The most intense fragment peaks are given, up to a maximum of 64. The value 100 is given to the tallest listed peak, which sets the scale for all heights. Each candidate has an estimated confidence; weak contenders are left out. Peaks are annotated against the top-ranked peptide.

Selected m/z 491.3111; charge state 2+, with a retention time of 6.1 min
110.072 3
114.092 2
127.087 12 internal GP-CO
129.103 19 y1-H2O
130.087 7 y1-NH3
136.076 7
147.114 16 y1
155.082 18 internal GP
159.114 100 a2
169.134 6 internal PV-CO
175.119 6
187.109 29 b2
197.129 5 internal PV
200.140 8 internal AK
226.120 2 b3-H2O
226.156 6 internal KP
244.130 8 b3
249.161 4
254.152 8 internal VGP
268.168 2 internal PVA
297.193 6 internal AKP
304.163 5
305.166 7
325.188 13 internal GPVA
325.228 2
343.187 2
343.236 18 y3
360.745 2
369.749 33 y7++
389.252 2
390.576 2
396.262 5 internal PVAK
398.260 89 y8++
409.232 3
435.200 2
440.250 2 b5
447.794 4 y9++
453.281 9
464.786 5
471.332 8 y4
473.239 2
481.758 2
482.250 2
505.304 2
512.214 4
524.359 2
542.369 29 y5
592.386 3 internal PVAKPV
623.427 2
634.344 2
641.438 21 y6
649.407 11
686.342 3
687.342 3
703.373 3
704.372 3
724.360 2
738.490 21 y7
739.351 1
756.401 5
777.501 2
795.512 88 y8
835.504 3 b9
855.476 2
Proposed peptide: SVGPVAKPVK [secure, 99%]
Mods: none; Formula: C45H80N12O12; Precursor error: +5.9 ppm; Bonds covered: 8 of 9; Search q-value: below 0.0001; Protein: Nitrate reductase (DEACI_1358, A0A8S0Y2E4); Organism: Acididesulfobacillus acetoxydans; Precursor neutral mass: 980.608 Da; Order taken from the database: P8-V9

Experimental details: Biological source: Acididesulfobacillus acetoxydans. Conditions of this sample: strain: DSM 29876; material: cells; medium: anoxic basal medium with glycerol and yeast extract; time: mid-exponential phase; treatment: nitrate as electron acceptor (20 mM nitrate). Proteins were proteolysed with trypsin. Fragment spectra were generated by HCD and measured on Orbitrap Exploris 480.